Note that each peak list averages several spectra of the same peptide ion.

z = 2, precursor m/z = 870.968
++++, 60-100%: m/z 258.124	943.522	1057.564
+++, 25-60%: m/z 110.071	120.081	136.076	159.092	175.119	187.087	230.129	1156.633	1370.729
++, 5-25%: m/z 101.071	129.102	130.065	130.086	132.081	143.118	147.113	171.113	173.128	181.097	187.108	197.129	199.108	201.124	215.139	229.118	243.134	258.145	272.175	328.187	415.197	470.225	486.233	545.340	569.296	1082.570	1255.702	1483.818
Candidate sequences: {"AWIDVVNPATEAVISR": 0.99}
Modifications: none; Elemental formula: C78H125N21O24; Theoretical neutral mass: 1739.9206 Da; Explained intensity: 63%
Fragment ions: 143.12 [int. AV-CO] | 159.09 [Imm-W] | 171.11 [int. AV] | 173.13 [int. IS-CO] | 175.12 [y1+] | 201.12 [int. IS] | 229.12 [int. ID] | 230.13 [a2+] | 258.12 [b2+] | 328.19 [int. IDV] | 415.20 [int. WID] | 470.23 [int. PATEA] | 486.23 [b4+] | 545.34 [y5+] | 569.30 [int. PATEAV] | 943.52 [y9+] | 1057.56 [y10+] | 1156.63 [y11+] | 1255.70 [y12+] | 1370.73 [y13+] | 1483.82 [y14+]

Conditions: The analysed material came from Escherichia coli. The fragmentation method was HCD.